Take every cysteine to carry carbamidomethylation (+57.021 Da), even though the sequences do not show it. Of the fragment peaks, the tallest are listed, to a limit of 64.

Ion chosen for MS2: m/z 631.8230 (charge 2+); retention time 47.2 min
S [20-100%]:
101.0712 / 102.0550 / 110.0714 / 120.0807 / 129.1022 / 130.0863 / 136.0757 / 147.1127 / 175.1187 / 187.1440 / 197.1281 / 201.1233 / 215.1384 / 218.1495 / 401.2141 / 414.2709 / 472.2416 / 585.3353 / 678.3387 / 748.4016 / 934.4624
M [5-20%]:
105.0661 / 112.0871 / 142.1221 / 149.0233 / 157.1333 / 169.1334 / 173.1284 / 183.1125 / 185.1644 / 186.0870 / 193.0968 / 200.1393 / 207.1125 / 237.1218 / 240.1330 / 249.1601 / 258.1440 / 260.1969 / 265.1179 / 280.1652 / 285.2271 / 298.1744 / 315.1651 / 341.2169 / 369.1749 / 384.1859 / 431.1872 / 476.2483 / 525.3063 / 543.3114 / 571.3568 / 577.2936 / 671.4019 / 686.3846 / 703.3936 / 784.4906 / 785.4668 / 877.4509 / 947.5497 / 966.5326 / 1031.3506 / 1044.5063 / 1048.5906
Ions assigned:
175.1187 → y1
401.2141 → y3
585.3353 → y5
748.4016 → y6
934.4624 → y8
201.1233 → b2
384.1859 → y3-NH3
1044.5063 → y9-H2O
183.1125 → b2-H2O
369.1749 → b4-NH3
173.1284 → a2
101.0712 → Q immonium
102.0550 → E immonium
112.0871 → R-NH3 immonium
136.0757 → Y immonium
Suggested sequence: LSQGEYIAPER
Estimated confidence: 99%
Chemical formula: C55H87N15O19 | Neutral mass: 1261.631 Da | Stretches of unproven order: L1-S2, G4-E5, I7-A8, P9-E10
Probable co-eluting peptide: LTTYLKEPVAK [z=2] - y1 147.1127, b2 215.1384, y2 218.1495, y4 414.2709, y5 543.3114, y7 784.4906, y8 947.5497

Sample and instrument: The origin of the sample is Schistosoma mansoni. Experimental condition: material: male posterior third (back end); time: adult, 45 days after mouse infection; sex: male. Digested with trypsin.